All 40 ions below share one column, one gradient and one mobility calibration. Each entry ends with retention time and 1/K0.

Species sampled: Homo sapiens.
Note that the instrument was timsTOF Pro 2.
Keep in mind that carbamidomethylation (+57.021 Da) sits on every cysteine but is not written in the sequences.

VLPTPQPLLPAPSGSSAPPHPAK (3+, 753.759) RT 65.6 min; 1/K0 = 1.083
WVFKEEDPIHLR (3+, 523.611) RT 64.0 min; 1/K0 = 0.832
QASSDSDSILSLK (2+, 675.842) RT 58.3 min; 1/K0 = 1.002
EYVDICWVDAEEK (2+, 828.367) RT 74.7 min; 1/K0 = 1.089
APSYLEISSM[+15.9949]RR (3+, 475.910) RT 44.1 min; 1/K0 = 0.821
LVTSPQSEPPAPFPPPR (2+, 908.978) RT 62.6 min; 1/K0 = 1.135
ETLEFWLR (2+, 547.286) RT 80.3 min; 1/K0 = 0.879
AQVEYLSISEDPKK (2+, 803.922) RT 52.2 min; 1/K0 = 1.089
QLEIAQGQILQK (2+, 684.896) RT 60.1 min; 1/K0 = 1.020
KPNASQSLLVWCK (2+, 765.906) RT 57.3 min; 1/K0 = 1.050
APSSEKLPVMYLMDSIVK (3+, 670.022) RT 94.5 min; 1/K0 = 0.889
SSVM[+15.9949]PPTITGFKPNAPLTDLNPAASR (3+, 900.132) RT 78.9 min; 1/K0 = 1.019
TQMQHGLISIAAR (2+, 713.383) RT 51.4 min; 1/K0 = 1.056
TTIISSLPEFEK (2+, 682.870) RT 75.0 min; 1/K0 = 0.984
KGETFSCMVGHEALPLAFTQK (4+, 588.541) RT 73.0 min; 1/K0 = 0.883
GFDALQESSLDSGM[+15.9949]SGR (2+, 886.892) RT 59.7 min; 1/K0 = 1.111
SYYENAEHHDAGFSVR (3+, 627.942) RT 41.7 min; 1/K0 = 0.944
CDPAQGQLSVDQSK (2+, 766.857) RT 39.4 min; 1/K0 = 1.026
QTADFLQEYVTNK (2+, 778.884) RT 69.5 min; 1/K0 = 1.044
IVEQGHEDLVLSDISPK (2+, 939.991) RT 62.4 min; 1/K0 = 1.171
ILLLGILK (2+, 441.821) RT 87.5 min; 1/K0 = 0.835
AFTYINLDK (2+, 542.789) RT 62.2 min; 1/K0 = 0.892
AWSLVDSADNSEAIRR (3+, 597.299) RT 59.0 min; 1/K0 = 0.903
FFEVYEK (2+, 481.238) RT 56.5 min; 1/K0 = 0.857
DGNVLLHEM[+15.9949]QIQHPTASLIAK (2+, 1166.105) RT 62.2 min; 1/K0 = 1.337
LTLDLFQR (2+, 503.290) RT 76.5 min; 1/K0 = 0.865
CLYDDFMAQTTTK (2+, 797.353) RT 69.5 min; 1/K0 = 1.065
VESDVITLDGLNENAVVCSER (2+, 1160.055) RT 78.9 min; 1/K0 = 1.263
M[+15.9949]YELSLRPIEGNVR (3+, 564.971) RT 63.3 min; 1/K0 = 0.895
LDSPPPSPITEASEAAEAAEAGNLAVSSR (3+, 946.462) RT 87.7 min; 1/K0 = 1.149
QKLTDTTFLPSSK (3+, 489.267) RT 53.3 min; 1/K0 = 0.803
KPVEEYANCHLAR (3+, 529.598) RT 31.4 min; 1/K0 = 0.865
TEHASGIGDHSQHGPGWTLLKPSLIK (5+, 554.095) RT 60.0 min; 1/K0 = 0.927
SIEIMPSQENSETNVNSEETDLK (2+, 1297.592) RT 64.9 min; 1/K0 = 1.320
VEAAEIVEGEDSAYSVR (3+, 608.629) RT 63.9 min; 1/K0 = 0.934
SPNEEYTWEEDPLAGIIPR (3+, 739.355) RT 95.7 min; 1/K0 = 0.972
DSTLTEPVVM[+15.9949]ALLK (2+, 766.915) RT 87.4 min; 1/K0 = 1.036
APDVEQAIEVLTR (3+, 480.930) RT 85.7 min; 1/K0 = 0.813
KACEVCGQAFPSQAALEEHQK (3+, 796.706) RT 46.6 min; 1/K0 = 1.073
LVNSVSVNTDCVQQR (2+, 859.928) RT 49.4 min; 1/K0 = 1.096